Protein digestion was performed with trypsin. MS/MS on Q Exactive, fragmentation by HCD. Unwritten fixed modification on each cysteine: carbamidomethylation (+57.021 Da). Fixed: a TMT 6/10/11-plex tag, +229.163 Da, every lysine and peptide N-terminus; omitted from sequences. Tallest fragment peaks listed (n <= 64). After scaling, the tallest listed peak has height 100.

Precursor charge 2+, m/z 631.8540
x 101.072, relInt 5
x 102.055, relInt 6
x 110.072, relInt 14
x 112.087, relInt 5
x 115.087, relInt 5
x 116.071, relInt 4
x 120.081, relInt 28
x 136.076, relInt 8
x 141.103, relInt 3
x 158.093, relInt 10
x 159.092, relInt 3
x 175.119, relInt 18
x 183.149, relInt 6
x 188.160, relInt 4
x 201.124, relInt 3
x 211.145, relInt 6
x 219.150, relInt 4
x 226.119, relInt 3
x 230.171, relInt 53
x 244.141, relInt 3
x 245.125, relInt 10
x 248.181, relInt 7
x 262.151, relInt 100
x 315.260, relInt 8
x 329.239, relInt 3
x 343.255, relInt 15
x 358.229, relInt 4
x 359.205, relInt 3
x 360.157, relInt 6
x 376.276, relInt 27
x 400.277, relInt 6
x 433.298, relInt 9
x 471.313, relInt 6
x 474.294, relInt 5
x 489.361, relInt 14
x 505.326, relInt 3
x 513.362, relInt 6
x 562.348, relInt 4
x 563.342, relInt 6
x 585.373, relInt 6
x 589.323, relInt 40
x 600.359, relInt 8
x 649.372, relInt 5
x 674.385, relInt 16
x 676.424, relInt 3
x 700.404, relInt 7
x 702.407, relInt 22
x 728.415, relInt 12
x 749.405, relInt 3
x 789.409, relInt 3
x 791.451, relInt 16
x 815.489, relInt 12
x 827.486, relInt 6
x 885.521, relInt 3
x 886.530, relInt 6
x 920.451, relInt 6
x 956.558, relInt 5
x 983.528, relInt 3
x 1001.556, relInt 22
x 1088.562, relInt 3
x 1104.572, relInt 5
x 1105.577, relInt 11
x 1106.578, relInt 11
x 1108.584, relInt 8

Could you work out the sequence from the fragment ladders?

At charge 2+, a precursor m/z of 631.8540 gives a neutral mass of 1261.693 Da.

Stepping through the y ions from the C-terminus, beginning from water plus a proton (19.018):
y1 175.119: +156.101 = R
y2 262.151: +87.032 = S
y ion 674.385: +412.234 = unidentified residues
y ion 789.409: +115.024 = D
y ion 920.451: +131.042 = M
What remains between the final y ion and the whole peptide (MH+)? 342.25 = L/I with the terminal +229.16

The b ions, taken from the N-terminus, build up from a proton (1.007):
b1 343.255: +342.248 = L/I with the terminal +229.16
b2 474.294: +131.039 = M
b3 589.323: +115.029 = D
b4 702.407: +113.084 = L/I
b5 815.489: +113.082 = L/I
b6 886.530: +71.041 = A
b7 1001.556: +115.026 = D
The last b ion falls 243.13 short of MH+ minus water, which corresponds to possibly R + S (order not shown)

Calculated mass 1261.690 Da; matched peptide LMDLLADSR. The mass differences alone cannot distinguish L from I.

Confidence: very strong
Interpreted peaks: R-NH3 immonium (112.087), y1-NH3 (158.093), y1 (175.119), cleaved tag (230.171), y2-H2O (244.141), y2-NH3 (245.125), y2 (262.151), a1 (315.260), b1 (343.255), internal-MDL (360.157), b2 (474.294), b3 (589.323), y6 (674.385), b4 (702.407), y7 (789.409), b5 (815.489), b6 (886.530), y8 (920.451), b7 (1001.556)